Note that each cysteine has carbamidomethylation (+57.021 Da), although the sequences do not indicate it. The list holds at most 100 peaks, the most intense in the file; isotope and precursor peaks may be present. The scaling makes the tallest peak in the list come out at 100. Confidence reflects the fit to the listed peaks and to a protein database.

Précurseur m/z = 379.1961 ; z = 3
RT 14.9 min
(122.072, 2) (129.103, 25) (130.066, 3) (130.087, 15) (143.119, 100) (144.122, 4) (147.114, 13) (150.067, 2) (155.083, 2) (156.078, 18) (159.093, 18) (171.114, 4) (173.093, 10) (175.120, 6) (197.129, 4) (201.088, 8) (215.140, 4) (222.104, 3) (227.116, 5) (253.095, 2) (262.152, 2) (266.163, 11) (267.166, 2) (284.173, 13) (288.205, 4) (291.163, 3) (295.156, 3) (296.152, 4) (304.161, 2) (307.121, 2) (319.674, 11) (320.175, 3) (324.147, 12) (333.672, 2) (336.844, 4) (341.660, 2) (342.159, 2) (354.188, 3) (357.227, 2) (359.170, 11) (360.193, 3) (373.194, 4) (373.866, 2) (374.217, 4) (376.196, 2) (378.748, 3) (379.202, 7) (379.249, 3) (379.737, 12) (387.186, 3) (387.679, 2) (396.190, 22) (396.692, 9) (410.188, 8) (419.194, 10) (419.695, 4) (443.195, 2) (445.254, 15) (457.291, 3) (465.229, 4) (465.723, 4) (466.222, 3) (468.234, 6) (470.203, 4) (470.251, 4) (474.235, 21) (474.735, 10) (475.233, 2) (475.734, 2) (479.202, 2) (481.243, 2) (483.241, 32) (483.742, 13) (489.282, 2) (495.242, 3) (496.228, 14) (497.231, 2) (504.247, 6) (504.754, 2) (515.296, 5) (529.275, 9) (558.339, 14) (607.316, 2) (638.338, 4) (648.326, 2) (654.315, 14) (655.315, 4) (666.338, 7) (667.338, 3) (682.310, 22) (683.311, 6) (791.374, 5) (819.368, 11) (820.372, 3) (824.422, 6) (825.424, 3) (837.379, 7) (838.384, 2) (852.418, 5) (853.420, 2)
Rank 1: GISRDHWHK, probability 99%
Molecular formula: C50H74N18O13 | Monoisotopic mass: 1134.5683 Da | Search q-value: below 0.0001 | Observed mass: 1134.566 Da
Peak assignments:
y1-H2O	129.103
y1-NH3	130.087
a2	143.119
a2 13C	144.122
y1	147.114
imm(W)	159.093
b2	171.114
y3-NH3++	227.116
y2-H2O	266.163
y2-H2O 13C	267.166
y2	284.173
y4++	304.161
b6++	333.672
ISR internal	357.227
SRD internal	359.170
y8+++	360.193
precursor-H2O+++	373.194
precursor+++	379.202
y3	470.251
y7-H2O++	474.235
y7-H2O++ 13C	474.735
y7-H2O++ 13C2	475.233
y7-H2O++ 13C3	475.734
y7++	483.241
y7++ 13C	483.742
b8++	495.242
SRDH internal	496.228
SRDH internal 13C	497.231
b5	529.275
y4	607.316
a6	638.338
b6-H2O	648.326
b6	666.338
b6 13C	667.338
a7	824.422
a7 13C	825.424
b7	852.418
b7 13C	853.420

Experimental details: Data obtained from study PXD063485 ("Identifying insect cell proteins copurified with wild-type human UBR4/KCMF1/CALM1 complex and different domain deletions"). The sample was prepared from Trichoplusia ni. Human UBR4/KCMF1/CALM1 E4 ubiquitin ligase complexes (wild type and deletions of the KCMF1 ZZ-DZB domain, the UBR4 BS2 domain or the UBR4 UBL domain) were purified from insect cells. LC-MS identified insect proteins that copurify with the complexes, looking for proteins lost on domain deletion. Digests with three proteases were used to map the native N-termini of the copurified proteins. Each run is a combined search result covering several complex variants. Recorded for this sample: strain: High Five cells; material: purified recombinant human UBR4/KCMF1/CALM1 complex with copurified insect proteins; extract: HisTrap affinity and size-exclusion purification. The sample was digested using trypsin. Run on Orbitrap Exploris 480, fragmented with HCD.